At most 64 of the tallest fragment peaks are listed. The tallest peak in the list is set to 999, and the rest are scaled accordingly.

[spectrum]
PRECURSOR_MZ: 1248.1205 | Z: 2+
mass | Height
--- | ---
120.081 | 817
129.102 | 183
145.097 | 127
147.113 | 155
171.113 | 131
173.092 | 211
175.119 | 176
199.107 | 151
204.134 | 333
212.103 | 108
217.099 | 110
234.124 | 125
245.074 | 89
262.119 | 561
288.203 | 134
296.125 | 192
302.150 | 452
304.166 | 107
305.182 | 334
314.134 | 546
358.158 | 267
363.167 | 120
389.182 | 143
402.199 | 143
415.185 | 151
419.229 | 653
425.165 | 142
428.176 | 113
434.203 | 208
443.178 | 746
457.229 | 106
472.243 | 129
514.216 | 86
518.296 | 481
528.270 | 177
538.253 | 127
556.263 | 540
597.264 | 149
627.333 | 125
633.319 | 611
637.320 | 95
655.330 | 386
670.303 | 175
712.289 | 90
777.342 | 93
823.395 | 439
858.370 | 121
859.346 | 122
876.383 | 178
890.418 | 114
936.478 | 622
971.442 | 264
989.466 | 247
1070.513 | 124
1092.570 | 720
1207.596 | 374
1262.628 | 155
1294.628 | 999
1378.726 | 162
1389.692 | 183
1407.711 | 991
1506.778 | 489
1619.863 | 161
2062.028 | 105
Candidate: ATFNPTDELVLSDGVLW[Trp->Kynurenin]DVNTGK - 90%
PTMs: oxidation to kynurenine on W17 | Molecular formula: C110H171N27O39 | Theoretical neutral mass: 2494.2227 Da | Error: +1.5 ppm | Matched intensity: 83% | Backbone bonds with an ion: 16 of 22 | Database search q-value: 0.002 | Neutral mass: 2494.226 Da | Order not shown by the fragments: A1-T2, F3-N4, P5-E8, G14-V15
Peaks accounted for:
y12: 1294.628
y13: 1407.711
imm F: 120.081
int. PTDE: 443.178
y10: 1092.570
y4: 419.229
y8: 936.478
y6: 633.319
int. FN: 262.119
int. PTD: 314.134
int. PTDEL: 556.263
y14: 1506.778
y5: 518.296
b3-H2O: 302.150
y7: 823.395
int. PTDELV: 655.330
y11: 1207.596
y3: 305.182
y2: 204.134
b9-H2O: 971.442
b9: 989.466
b2: 173.092
b4: 434.203
int. PTD-H2O: 296.125
y13-H2O: 1389.692
y1-H2O: 129.102
y15: 1619.863
y1: 147.113
int. PT: 199.107
y4-NH3: 402.199
int. PT-CO: 171.113
a2: 145.097
int. FN-CO: 234.124
b10-H2O: 1070.513
b8-NH3: 859.346
b8-H2O: 858.370
int. TFN: 363.167
int. NPTD: 428.176
int. NP: 212.103
int. LW[Trp->Kynurenin]: 304.166
int. DELV: 457.229
y19: 2062.028
int. DE: 245.074

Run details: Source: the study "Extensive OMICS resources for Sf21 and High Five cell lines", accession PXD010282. Species in the dataset: Spodoptera frugiperda and Trichoplusia ni. Sample conditions: strain: Sf21; material: cells; extract: tryptic peptides, high pH reversed-phase prefractionated; method: MaxQuant Andromeda peak list, HCD FTMS. Protein cleavage by trypsin. Note that fragments of known charge are reported as if singly charged.